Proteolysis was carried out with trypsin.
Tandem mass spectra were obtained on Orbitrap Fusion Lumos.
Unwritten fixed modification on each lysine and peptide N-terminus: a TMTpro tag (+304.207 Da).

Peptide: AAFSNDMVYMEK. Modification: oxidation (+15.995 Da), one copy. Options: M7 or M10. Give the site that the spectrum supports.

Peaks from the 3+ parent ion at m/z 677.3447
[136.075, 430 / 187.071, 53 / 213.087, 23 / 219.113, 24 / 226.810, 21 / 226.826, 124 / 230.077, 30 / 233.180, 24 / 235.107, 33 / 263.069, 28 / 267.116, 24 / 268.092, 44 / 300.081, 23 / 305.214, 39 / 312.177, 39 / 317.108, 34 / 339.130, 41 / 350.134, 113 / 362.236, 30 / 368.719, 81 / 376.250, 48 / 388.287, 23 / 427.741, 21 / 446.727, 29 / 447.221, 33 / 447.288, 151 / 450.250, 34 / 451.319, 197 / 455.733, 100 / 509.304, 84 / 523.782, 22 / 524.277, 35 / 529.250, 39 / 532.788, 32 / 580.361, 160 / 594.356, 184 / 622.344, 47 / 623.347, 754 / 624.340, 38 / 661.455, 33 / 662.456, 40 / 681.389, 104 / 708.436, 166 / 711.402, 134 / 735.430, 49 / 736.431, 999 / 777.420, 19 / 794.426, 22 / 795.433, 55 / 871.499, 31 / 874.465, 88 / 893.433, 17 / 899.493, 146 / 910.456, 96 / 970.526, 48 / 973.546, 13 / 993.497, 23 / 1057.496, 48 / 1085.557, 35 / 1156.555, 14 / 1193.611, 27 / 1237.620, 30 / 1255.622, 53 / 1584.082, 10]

y3 at 711.402, y4 at 874.465 and b7 at 1057.496 can be matched with the modification on M7, but not with it on M10. Site: M7. Peptide: AAFSNDM(+15.99)VYMEK.

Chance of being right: 99%
Fragment assignments: 136.075 Y immonium, 305.214 intact tag, 317.108 int. SND, 376.250 b1, 447.288 b2, 451.319 y1, 580.361 y2, 594.356 b3, 681.389 b4, 711.402 y3, 777.420 b5-H2O, 795.433 b5, 874.465 y4, 893.433 b6-NH3, 910.456 b6, 993.497 b7-CH4SO, 1057.496 b7, 1156.555 b8, 1255.622 b9-CH4SO